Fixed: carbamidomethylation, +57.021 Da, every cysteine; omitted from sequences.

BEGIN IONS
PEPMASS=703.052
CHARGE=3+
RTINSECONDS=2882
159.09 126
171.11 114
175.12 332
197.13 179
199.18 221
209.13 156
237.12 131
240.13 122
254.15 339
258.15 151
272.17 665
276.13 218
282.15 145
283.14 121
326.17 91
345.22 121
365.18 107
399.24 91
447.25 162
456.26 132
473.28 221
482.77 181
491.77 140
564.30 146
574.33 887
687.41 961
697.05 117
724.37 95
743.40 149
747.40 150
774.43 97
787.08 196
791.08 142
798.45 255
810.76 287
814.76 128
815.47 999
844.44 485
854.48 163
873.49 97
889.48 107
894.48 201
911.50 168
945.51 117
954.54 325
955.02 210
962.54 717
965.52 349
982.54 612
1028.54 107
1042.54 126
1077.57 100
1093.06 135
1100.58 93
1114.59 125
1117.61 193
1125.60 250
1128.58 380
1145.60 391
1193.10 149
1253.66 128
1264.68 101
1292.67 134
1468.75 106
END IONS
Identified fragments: {"y1": 175.12, "y3": 345.22, "y4": 473.28, "y5": 574.33, "y6": 687.41, "y7": 815.47, "y8": 962.54, "y9": 1125.60, "y11": 1253.66, "b8": 854.48, "b9": 911.50, "b9++": 456.26, "b10": 982.54, "b10++": 491.77, "b11": 1145.60, "b12": 1292.67, "y7-NH3": 798.45, "y7-H2O++": 399.24, "y8-NH3": 945.51, "b7-NH3": 724.37, "b9-NH3": 894.48, "b9-H2O++": 447.25, "b10-NH3": 965.52, "b10-H2O++": 482.77, "b11-NH3": 1128.58, "b11-H2O++": 564.30, "a11": 1117.61, "a12": 1264.68, "precursor-H2O+++": 697.05, "int. GL": 171.11, "int. SLG-H2O": 240.13, "int. SLG": 258.15, "int. FQ": 276.13}
Call: QAGLRQSLGAYFQLTQAVR
How sure: 99%
Modifications: none; Elemental formula: C93H151N29O27; Calculated monoisotopic mass: 2106.1334 Da; Explained intensity: 63%; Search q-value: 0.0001; Source protein: Probable 26S proteasome non-ATPase regulatory subunit 3 (Rpn3, P25161); Residues: 311-329; Taxon: Drosophila melanogaster; Neutral mass: 2106.134 Da; Order not shown by the fragments: Q1-L8, A17-V18

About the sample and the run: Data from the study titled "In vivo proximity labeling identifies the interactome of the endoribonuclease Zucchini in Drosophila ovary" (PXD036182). Organism of origin: Drosophila melanogaster. Conditions of this sample: material: ovary; genotype: transgenic Zucchini-TurboID; treatment: bait: Zucchini-TurboID; extract: streptavidin-enriched biotinylated peptides. Digestion enzyme: trypsin. Mass spectrometer Orbitrap Eclipse, fragmentation HCD.